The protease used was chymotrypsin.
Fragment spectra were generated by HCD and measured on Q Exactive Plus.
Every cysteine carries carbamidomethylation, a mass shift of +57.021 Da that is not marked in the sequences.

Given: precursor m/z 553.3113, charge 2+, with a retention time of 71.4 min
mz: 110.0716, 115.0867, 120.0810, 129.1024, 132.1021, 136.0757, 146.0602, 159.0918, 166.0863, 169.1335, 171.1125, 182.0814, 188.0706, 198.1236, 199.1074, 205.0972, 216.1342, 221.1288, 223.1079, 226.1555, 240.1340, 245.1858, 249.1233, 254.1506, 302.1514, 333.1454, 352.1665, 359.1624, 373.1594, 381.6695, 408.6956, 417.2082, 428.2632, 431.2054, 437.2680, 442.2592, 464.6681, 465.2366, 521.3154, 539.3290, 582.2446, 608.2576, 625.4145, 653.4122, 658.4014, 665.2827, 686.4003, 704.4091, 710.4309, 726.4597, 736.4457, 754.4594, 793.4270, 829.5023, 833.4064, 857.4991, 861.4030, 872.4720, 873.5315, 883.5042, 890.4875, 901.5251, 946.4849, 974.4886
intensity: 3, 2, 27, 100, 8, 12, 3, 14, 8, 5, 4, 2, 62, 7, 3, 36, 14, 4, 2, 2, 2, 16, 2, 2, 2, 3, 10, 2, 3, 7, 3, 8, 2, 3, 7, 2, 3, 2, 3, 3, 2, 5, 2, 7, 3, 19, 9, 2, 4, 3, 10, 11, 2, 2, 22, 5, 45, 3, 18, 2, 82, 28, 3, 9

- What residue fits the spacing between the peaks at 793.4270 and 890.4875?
  A residue mass of 97.0528, that of proline (P), matches the observed gap of 97.0605.

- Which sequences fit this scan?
  SKPRLATFW
P(correct): 99%

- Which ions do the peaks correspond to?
  immonium F: 120.0810
immonium W: 159.0918
b2-H2O: 198.1236
b2-NH3: 199.1074
y1: 205.0972
b2: 216.1342
y2: 352.1665
b8-H2O^2: 442.2592
int. PRLAT: 539.3290
a6: 625.4145
b6: 653.4122
int. PRLATF: 686.4003
a7: 726.4597
b7-H2O: 736.4457
b7: 754.4594
y6: 793.4270
y7-H2O: 872.4720
a8: 873.5315
b8-H2O: 883.5042
y7: 890.4875
b8: 901.5251

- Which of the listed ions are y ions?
  y1, y2, y6 and y7.

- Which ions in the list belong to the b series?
  b2, b6, b7 and b8.